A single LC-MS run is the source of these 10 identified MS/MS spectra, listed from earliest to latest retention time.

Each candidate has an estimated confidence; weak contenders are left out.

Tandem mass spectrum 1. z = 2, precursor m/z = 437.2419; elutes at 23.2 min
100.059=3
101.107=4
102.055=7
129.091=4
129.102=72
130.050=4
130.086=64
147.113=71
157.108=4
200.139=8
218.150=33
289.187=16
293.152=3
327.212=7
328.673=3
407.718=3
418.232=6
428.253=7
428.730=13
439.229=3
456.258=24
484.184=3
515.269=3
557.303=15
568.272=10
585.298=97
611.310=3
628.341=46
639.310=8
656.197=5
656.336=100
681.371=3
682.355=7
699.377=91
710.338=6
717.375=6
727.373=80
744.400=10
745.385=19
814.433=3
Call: RGLEEAAK
Reliability: 0.99
Precursor neutral mass: 872.469 Da; Residues whose order the peaks leave open: G2-L3
Marked peaks:
y1 147.113
y2 218.150
y3 289.187
y4 418.232
y7 717.375
b3 327.212
b4 456.258
b5 585.298
b5++ 293.152
b6 656.336
b6++ 328.673
b7 727.373
y1-H2O 129.102
y1-NH3 130.086
y2-H2O 200.139
b4-NH3 439.229
b5-NH3 568.272
b6-NH3 639.310
b7-NH3 710.338
a5 557.303
a6 628.341
a7 699.377
prec-NH3++ 428.730
imm(K) 101.107
imm(E) 102.055

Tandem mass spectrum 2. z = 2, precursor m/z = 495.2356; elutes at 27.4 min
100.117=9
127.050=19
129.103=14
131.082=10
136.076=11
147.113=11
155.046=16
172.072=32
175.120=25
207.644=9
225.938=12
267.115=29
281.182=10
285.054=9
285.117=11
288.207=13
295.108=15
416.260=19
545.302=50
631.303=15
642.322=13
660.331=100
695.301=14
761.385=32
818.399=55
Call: GNGTDEQIR
Reliability: 0.99
Precursor neutral mass: 988.457 Da; Residues whose order the peaks leave open: G1-N2
Marked peaks:
y1 175.120
y2 288.207
y3 416.260
y4 545.302
y5 660.331
y6 761.385
y7 818.399
b2 172.072
y5-H2O 642.322
b2-NH3 155.046

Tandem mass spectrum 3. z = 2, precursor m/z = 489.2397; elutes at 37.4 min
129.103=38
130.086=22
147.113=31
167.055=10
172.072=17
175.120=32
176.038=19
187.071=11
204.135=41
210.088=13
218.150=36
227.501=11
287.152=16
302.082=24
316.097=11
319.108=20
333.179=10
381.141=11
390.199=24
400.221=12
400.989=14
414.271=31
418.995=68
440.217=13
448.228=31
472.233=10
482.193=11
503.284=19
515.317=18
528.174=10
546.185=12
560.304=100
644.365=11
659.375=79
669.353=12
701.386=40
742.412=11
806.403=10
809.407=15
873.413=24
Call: NGM[Oxidation]VGLGEGK
Reliability: 0.99
Precursor neutral mass: 976.465 Da; Residues whose order the peaks leave open: N1-G2
Marked peaks:
y1 147.113
y2 204.135
y3 333.179
y4 390.199
y5 503.284
y6 560.304
y7 659.375
y8 806.403
b2 172.072
b3 319.108
y1-H2O 129.103
y1-NH3 130.086
y8-CH4SO 742.412
b3-NH3 302.082
internal-GE 187.071

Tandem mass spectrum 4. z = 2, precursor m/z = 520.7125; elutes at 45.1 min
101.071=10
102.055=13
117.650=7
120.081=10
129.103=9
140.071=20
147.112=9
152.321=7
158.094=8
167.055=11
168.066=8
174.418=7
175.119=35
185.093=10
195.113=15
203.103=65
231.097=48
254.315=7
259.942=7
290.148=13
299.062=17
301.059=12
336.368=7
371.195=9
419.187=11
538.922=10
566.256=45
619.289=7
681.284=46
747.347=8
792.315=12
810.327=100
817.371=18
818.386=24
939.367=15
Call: TEEDFEDR
Reliability: 0.99
Precursor neutral mass: 1039.410 Da; Residues whose order the peaks leave open: none
Marked peaks:
y1 175.119
y2 290.148
y3 419.187
y4 566.256
y5 681.284
y6 810.327
y7 939.367
b2 231.097
y1-NH3 158.094
y6-H2O 792.315
a2 203.103
imm(E) 102.055
imm(F) 120.081

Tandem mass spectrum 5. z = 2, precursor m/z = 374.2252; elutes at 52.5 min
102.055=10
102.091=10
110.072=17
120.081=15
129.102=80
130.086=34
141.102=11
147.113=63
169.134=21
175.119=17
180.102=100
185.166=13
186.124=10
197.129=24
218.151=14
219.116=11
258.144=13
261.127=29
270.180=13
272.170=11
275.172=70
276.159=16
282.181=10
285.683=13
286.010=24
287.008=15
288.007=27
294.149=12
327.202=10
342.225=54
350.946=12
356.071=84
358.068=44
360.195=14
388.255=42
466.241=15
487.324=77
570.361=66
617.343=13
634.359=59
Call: LM[Oxidation]VIGAK
Reliability: 0.99
Precursor neutral mass: 746.436 Da; Residues whose order the peaks leave open: none
Marked peaks:
y1 147.113
y2 218.151
y3 275.172
y4 388.255
y5 487.324
y6 634.359
b2 261.127
b3 360.195
y1-H2O 129.102
y1-NH3 130.086
y3-NH3 258.144
y6-CH4SO 570.361
b2-CH4SO 197.129
prec-CH4SO++ 342.225
internal-VIG 270.180

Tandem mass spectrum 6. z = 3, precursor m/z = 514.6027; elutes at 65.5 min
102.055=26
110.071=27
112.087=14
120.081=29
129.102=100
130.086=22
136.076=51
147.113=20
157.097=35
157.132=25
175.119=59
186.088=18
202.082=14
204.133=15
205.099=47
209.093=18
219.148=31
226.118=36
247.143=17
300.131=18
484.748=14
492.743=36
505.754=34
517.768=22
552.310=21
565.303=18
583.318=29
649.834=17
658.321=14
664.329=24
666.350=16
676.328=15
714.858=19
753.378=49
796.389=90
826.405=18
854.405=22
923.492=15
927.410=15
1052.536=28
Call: DKFVEGLSNNKYK
Reliability: 0.99
Precursor neutral mass: 1540.786 Da; Residues whose order the peaks leave open: D1-K2, F3-V4, N10-Y12
Marked peaks:
y1 147.113
y4 552.310
y5 666.350
y6 753.378
y8 923.492
y9 1052.536
y11++ 649.834
b6 676.328
y1-H2O 129.102
y1-NH3 130.086
y9-H2O++ 517.768
b2-H2O 226.118
b6-H2O 658.321
imm(E) 102.055
imm(F) 120.081
imm(Y) 136.076

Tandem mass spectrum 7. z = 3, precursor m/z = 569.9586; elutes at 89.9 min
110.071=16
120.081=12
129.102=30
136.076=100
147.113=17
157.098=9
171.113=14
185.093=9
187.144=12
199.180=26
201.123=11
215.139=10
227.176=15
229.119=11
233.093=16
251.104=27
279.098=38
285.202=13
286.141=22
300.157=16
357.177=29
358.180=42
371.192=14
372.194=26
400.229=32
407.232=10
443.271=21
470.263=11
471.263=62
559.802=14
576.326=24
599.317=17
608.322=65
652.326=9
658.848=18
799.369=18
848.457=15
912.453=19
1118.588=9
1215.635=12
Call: YDITPSTATHTIM[Oxidation]LK
Reliability: 0.90
Precursor neutral mass: 1706.854 Da; Residues whose order the peaks leave open: Y1-D2, S6-I12, M13-L14
Marked peaks:
y1 147.113
y3 407.232
y10 1118.588
y10++ 559.802
y11 1215.635
y11++ 608.322
y12++ 658.848
b2 279.098
y1-H2O 129.102
y11-CH4SO++ 576.326
y11-H2O++ 599.317
a2 251.104
internal-TPS 286.141
internal-PSTA 357.177
imm(H) 110.071
imm(Y) 136.076

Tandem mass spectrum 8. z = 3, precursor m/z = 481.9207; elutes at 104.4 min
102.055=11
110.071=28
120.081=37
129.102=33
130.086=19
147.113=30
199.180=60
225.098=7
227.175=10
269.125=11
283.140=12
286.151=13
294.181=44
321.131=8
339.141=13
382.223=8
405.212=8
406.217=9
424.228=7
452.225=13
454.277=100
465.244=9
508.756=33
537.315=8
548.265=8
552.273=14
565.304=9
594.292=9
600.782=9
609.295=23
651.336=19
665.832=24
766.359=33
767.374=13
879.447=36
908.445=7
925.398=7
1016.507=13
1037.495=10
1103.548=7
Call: LLNSHIDLDEFK
Reliability: 0.99
Precursor neutral mass: 1442.740 Da; Residues whose order the peaks leave open: L8-E10
Marked peaks:
y1 147.113
y2 294.181
y5 651.336
y6 766.359
y7 879.447
y8 1016.507
y8++ 508.756
y9 1103.548
y9++ 552.273
y10++ 609.295
y11++ 665.832
b2 227.175
b5 565.304
y1-H2O 129.102
y1-NH3 130.086
y3-H2O 405.212
y10-NH3++ 600.782
a2 199.180
a5 537.315
internal-SH 225.098
internal-NSH-H2O 321.131
internal-NSH 339.141
internal-LNSH 452.225
imm(E) 102.055
imm(H) 110.071
imm(F) 120.081

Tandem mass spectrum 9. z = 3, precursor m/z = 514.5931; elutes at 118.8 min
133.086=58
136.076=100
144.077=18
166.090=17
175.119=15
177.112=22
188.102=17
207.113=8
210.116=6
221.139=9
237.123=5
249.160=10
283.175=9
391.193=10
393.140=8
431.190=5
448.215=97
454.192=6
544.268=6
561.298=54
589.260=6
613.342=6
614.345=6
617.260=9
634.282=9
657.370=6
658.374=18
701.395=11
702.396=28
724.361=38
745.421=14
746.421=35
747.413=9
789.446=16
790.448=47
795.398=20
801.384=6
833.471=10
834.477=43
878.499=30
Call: YNDLGALAYLGSER
Reliability: 0.99
Precursor neutral mass: 1540.757 Da; Residues whose order the peaks leave open: Y1-D3, L4-A6, S12-E13
Marked peaks:
y1 175.119
y3 391.193
y4 448.215
y5 561.298
y6 724.361
y7 795.398
b3 393.140
b6 634.282
y4-NH3 431.190
y5-NH3 544.268
b6-NH3 617.260
b8-NH3 801.384
imm(Y) 136.076

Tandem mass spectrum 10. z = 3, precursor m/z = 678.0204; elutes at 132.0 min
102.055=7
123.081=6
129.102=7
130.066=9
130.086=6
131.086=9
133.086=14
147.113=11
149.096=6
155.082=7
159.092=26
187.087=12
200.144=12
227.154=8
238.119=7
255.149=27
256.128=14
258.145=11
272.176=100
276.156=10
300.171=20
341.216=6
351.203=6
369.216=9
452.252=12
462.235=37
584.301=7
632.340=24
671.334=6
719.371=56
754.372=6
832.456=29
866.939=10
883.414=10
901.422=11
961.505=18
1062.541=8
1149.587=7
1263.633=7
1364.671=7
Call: WIPGTLTNSTEISGIWEK
Reliability: 0.99
Precursor neutral mass: 2031.039 Da; Residues whose order the peaks leave open: W1-I2, P3-L6, G14-I15
Marked peaks:
y1 147.113
y2 276.156
y3 462.235
y5 632.340
y6 719.371
y7 832.456
y8 961.505
y9 1062.541
y10 1149.587
y11 1263.633
y12 1364.671
y16++ 866.939
b2 300.171
y1-H2O 129.102
y1-NH3 130.086
y2-H2O 258.145
y2-NH3++ 130.066
a2 272.176
internal-PG 155.082
internal-PGT-H2O 238.119
internal-PGT 256.128
internal-IPGT 369.216
internal-PGTLTN 584.301
imm(E) 102.055
imm(W) 159.092

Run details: The analysed material came from Saccharomyces cerevisiae. Sample conditions: material: mitochondria. The peptides result from digestion with trypsin. Spectra from Orbitrap Exploris 480.